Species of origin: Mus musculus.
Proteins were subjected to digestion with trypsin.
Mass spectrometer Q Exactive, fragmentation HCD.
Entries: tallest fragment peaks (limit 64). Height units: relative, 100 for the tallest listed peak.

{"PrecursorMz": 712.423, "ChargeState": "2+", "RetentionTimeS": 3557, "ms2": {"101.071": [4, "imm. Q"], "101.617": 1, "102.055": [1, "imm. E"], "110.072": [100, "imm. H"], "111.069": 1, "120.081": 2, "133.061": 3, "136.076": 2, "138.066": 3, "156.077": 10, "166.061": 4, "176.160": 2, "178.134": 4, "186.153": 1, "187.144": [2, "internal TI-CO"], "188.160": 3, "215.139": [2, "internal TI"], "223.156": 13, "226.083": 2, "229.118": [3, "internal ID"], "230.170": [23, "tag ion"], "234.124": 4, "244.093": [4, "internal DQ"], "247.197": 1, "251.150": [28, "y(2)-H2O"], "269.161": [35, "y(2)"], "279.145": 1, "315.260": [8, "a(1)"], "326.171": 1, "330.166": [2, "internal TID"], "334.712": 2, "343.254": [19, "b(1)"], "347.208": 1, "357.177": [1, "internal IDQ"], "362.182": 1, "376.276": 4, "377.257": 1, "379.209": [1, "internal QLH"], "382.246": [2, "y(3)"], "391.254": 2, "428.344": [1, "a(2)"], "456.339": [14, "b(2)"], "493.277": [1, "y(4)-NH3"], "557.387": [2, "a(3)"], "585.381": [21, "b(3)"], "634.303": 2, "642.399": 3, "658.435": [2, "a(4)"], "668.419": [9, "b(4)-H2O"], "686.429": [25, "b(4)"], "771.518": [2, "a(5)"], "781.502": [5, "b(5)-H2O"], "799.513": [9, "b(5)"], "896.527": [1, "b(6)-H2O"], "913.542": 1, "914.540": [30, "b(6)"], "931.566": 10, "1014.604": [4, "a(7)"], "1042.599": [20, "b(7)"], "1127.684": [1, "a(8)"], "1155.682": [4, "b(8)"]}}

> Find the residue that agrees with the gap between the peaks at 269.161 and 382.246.
Difference 113.085, in line with leucine or isoleucine (L/I) (residue mass 113.084).

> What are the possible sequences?
[TMT6plex]-LLETIDQLHL, confident, 99%

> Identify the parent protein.
Alpha-actinin-2 (Actn2, Q9JI91), residues 510 to 519.

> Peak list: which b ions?
b1, b2, b3, b4, b5, b6, b7 and b8.

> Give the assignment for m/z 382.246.
The m/z 382.246 peak is y(3), meaning the last 3 residues (LHL), charge 1+.